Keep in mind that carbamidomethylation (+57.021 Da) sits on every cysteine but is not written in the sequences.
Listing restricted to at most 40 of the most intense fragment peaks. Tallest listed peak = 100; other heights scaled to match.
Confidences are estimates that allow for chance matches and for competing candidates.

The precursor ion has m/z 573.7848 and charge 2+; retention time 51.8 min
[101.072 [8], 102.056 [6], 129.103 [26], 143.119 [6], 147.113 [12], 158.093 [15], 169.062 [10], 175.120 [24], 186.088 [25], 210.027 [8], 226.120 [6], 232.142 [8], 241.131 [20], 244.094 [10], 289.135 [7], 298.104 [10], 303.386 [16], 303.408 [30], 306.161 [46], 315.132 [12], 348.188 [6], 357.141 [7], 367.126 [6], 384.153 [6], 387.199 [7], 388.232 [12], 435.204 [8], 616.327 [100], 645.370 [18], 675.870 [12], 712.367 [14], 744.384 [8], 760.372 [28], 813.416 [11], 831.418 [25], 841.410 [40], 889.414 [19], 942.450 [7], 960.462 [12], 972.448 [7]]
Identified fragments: 175.120 (y1 +R), 306.161 (y2 +M), 435.204 (y3 +E), 760.372 (y6 +PVE), 889.414 (y7 +E), 387.199 (b3 +TRE), 712.367 (b6 +PVE), 841.410 (b7 +E), 972.448 (b8 +M), 158.093 (y1-NH3), 289.135 (y2-NH3), 241.131 (b2-NH3), 813.416 (a7), 102.056 (immonium E)
Hits:
1. TREPVEEMR 99%
Precursor mass error: +4.5 ppm | Intensity explained: 38% | Neutral mass: 1145.555 Da

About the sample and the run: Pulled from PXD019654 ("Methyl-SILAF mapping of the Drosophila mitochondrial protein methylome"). The sample under study is from Drosophila melanogaster. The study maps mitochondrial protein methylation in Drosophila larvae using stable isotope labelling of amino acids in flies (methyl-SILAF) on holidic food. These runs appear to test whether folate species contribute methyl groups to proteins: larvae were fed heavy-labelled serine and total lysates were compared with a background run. Peptides were generated by digestion with trypsin. Fragmentation technique: HCD.